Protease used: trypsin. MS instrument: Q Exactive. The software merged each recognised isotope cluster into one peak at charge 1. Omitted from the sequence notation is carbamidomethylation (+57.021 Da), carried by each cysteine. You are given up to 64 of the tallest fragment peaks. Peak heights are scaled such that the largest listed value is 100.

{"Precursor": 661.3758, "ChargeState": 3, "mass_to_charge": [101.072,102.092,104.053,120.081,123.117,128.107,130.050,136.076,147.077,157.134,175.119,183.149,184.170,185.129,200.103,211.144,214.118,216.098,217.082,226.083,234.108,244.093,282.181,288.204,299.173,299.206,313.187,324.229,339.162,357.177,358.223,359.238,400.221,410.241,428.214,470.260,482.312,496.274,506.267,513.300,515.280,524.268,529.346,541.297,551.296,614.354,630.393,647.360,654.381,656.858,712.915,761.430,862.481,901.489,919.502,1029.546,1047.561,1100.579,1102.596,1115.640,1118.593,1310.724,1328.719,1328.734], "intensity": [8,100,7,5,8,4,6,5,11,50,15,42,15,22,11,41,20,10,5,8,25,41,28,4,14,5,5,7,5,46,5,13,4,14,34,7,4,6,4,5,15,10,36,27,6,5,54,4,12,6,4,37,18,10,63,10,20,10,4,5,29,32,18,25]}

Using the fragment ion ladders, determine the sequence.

The 3+ precursor at m/z 661.3758 corresponds to a neutral mass of 1981.106 Da.

The y ions, taken from the C-terminus, build up from water plus a proton (19.018):
y1 175.119: +156.101 = R
y2 288.204: +113.085 = L/I
y3 359.238: +71.034 = A
y5 529.346: +170.108 = tentatively A + V, or G + L/I, order unknown
y6 630.393: +101.047 = T
y7 761.430: +131.037 = M
y8 862.481: +101.051 = T
y9 919.502: +57.021 = G
y10 1047.561: +128.059 = Q
y11 1118.593: +71.032 = A
y13 1328.734: +210.141 = tentatively L/I + P, order unknown
Subtract the last y ion from the whole peptide (MH+): 653.38 = an open gap

b series from the N-terminal end, starting value H+ (1.007):
b2 185.129: +184.122 = tentatively A + L/I, order unknown
b3 299.173: +114.044 = N
b4 428.214: +129.041 = E
b5 541.297: +113.083 = L/I
b6 654.381: +113.084 = L/I

These steps get as far as <gap 184.122>NELL<gap 210.141>AQGTMT<gap 170.108>ALR, leaving the gaps open. L = Leu or Ile.

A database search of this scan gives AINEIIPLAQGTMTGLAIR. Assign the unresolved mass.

Gap 184.122 -> AI (184.121)
Gap 210.141 -> PL (210.137)
Gap 170.108 -> GL (170.106)
Whole peptide: calculated 1981.103 Da, measured 1981.106.

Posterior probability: 99%
Assignments: 919.50: y9, 630.39: y6, 157.13: a2, 357.18: internal INE, 183.15: internal IP-28, 211.14: internal IP, 244.09: internal NE, 761.43: y7, 529.35: y5, 428.21: b4, 1310.72: y13-18, 1118.59: y11, 282.18: internal PLA, 541.30: b5, 1328.73: y13, 185.13: b2, 1047.56: y10, 862.48: y8, 175.12: y1, 515.28: y10-18^2, 299.17: b3, 410.24: internal PLAQ, 359.24: y3, 654.38: b6, 200.10: internal AQ, 901.49: y9-18, 216.10: internal NE-28, 1100.58: y11-18, 1029.55: y10-18, 524.27: b5-17, 101.07: imm Q, 226.08: internal NE-18, 104.05: imm M, 470.26: internal INEI, 324.23: internal IIP, 513.30: a5, 313.19: internal LAQ, 288.20: y2, 400.22: a4